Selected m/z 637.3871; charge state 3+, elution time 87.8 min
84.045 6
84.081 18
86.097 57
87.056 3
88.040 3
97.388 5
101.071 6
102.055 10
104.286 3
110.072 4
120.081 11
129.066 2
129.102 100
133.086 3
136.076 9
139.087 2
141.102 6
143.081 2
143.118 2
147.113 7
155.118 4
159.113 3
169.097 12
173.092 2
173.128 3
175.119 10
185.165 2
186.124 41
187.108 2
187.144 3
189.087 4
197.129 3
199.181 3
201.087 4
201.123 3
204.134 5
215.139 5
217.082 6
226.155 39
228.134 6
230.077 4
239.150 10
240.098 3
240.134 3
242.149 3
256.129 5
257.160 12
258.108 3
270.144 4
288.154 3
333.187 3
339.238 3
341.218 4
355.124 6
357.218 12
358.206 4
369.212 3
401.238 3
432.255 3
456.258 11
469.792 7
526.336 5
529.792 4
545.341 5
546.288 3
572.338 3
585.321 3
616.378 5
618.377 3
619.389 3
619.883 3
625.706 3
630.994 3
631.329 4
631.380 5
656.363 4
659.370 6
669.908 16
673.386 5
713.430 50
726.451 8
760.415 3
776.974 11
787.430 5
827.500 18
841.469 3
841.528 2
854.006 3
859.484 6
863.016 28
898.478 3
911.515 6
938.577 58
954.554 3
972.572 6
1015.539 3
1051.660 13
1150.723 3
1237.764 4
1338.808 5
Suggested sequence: GKATTITSVLPKPALVASR
Chance of being right: 99%
PTMs: none
Formula: C85H152N24O25
Calculated monoisotopic mass: 1909.1360 Da
Error: +1.8 ppm
Explained intensity: 65%
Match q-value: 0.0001
Observed mass: 1909.139 Da
Order not shown by the fragments: A17-S18
Annotated peaks:
- 84.08: immonium K-17
- 86.10: immonium L/I
- 120.08: b3-18^2
- 159.11: internal-SV-28
- 169.10: b2-17
- 173.09: internal-AT
- 175.12: y1
- 186.12: b2
- 187.11: internal-SV
- 187.14: internal-TI-28
- 189.09: internal-TS
- 197.13: internal-TI-18
- 215.14: internal-TI
- 226.16: internal-PK
- 239.15: b3-18
- 240.13: b3-17
- 257.16: b3
- 270.14: internal-TSV-18
- 288.15: internal-TSV
- 333.19: y3
- 339.24: internal-LPK
- 357.22: y7^2
- 358.21: b4
- 401.24: internal-ITSV
- 432.26: y4
- 469.79: y9^2
- 526.34: y10^2
- 545.34: y5
- 572.34: b6
- 616.38: y6
- 618.38: y18^3
- 619.39: y12^2
- 631.38: prec-18^3
- 656.36: b7-17
- 669.91: y13^2
- 673.39: b7
- 713.43: y7
- 726.45: y14^2
- 760.42: b8
- 776.97: y15^2
- 827.50: y16^2
- 841.47: b9-18
- 841.53: y8
- 854.01: y17-18^2
- 859.48: b9
- 863.02: y17^2
- 938.58: y9
- 954.55: b10-18
- 972.57: b10
- 1051.66: y10
- 1150.72: y11
- 1237.76: y12
- 1338.81: y13

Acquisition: Organism(s): Homo sapiens. Conditions of this sample: material: liver tissue; extract: insoluble fraction (RIPA pellet re-extraction). Enzymatic digestion was performed using trypsin. Acquisition: HCD on Q Exactive Plus.